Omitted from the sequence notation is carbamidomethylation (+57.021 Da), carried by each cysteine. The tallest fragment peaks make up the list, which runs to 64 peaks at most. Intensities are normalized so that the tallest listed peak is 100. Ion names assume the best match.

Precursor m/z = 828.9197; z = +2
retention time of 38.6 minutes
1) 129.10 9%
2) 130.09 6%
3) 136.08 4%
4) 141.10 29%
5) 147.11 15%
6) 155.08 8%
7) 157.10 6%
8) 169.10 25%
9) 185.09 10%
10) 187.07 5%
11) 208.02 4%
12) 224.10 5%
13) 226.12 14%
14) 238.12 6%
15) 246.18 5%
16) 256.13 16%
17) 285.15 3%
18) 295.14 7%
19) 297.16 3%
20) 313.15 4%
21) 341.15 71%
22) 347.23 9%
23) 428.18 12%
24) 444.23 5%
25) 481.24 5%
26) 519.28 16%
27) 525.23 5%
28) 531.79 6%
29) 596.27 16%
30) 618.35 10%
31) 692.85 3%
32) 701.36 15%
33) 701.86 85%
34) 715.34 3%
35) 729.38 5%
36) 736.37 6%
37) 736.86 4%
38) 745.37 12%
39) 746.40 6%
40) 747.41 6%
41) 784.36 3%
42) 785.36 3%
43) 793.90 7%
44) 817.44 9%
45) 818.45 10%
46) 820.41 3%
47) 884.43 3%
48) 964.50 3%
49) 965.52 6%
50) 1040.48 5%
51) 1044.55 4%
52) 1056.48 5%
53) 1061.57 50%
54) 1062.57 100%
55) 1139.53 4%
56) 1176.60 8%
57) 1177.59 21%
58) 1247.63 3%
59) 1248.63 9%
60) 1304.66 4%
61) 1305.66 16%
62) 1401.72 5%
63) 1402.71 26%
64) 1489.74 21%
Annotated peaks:
* 341.15 = int. PGAD
* 1061.57 = y10
* 141.10 = a2
* 169.10 = b2
* 256.13 = b3
* 519.28 = y5
* 596.27 = b7
* 701.36 = y14²⁺
* 147.11 = y1
* 226.12 = int. PGA
* 618.35 = y6
* 818.45 = y8 isotope
* 817.44 = y8
* 347.23 = y3
* 129.10 = y1-H2O
* 1176.60 = y11
* 130.09 = y1-NH3
* 238.12 = b3-H2O
* 746.40 = y7
* 444.23 = int. PFAQ
* 729.38 = y7-NH3
* 246.18 = y2
* 481.24 = b6
* 1304.66 = y13
* 1044.55 = y10-NH3
* 313.15 = int. SPGA
* 1247.63 = y12
* 692.85 = y14-NH3²⁺
* 285.15 = int. QVG
Proposed peptides:
1) APSPGADPFAQVGDTVK	0.99
Elemental formula: C73H113N19O25
Monoisotopic mass: 1655.8155 Da
Mass error: +5.6 ppm
Explained intensity: 47%
Bond coverage: 13 of 16
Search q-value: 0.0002
Order not shown by the fragments: A1-P2, P8-F9, G13-D14

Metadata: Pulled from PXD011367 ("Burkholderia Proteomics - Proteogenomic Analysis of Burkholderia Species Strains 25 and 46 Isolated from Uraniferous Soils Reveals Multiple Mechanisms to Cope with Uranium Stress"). The sample was sourced from Burkholderia sp. H5.7(2011). The sample: strain: SRS-46; genome: SAMN08567954; material: cells; treatment: untreated (no uranium); dose: 0 µM uranium; time: 1 day; medium: 4 M medium with 0.04% yeast extract. Digestion was done with trypsin. The peptides were measured on Q Exactive.